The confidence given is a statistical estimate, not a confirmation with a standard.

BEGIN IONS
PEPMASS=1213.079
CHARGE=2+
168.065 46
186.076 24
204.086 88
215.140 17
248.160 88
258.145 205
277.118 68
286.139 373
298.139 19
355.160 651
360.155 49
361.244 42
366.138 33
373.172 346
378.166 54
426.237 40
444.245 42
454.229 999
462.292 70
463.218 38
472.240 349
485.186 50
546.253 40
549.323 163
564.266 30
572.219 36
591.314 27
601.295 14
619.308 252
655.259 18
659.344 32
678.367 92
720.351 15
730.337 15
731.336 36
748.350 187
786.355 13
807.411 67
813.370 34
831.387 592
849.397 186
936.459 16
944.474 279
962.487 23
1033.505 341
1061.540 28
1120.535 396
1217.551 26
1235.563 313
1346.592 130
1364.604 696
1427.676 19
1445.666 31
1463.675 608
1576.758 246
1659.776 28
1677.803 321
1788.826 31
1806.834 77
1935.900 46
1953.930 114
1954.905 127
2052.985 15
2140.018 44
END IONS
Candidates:
  [Carbamidomethyl]-VESVFETLVEDSPEEESTLTK (likely)
  VE[Carbamidomethyl]SVFETLVEDSPEEESTLTK (unlikely)
Precursor neutral mass: 2424.143 Da
Annotated peaks for the leading candidate: {"248.160": "y2", "361.244": "y3", "462.292": "y4", "549.323": "y5", "678.367": "y6", "807.411": "y7", "936.459": "y8", "1033.505": "y9", "1120.535": "y10", "1235.563": "y11", "1364.604": "y12", "1463.675": "y13", "1576.758": "y14", "1677.803": "y15", "1806.834": "y16", "1953.930": "y17", "2052.985": "y18", "2140.018": "y19", "286.139": "b2", "373.172": "b3", "472.240": "b4", "619.308": "b5", "748.350": "b6", "849.397": "b7", "962.487": "b8", "1217.551": "y11-H2O", "1346.592": "y12-H2O", "1445.666": "y13-H2O", "1788.826": "y16-H2O", "1935.900": "y17-H2O", "355.160": "b3-H2O", "454.229": "b4-H2O", "601.295": "b5-H2O", "730.337": "b6-H2O", "831.387": "b7-H2O", "944.474": "b8-H2O", "258.145": "a2", "444.245": "a4", "591.314": "a5", "720.351": "a6", "215.140": "internal TL", "277.118": "internal FE", "360.155": "internal FET-H2O", "378.166": "internal FET", "463.218": "internal ESVF", "485.186": "internal PEEE", "572.219": "internal PEEES"}

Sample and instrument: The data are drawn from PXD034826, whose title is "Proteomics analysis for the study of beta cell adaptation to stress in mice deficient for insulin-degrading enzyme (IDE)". Species of origin: Mus musculus. Conditions of this sample: strain: NOD; material: pancreatic islets. The protein sample was treated with trypsin for digestion. Mass spectrometer used: timsTOF. Peaks come from MaxQuant's processed lists, in which most multiply charged fragments are given as 1+.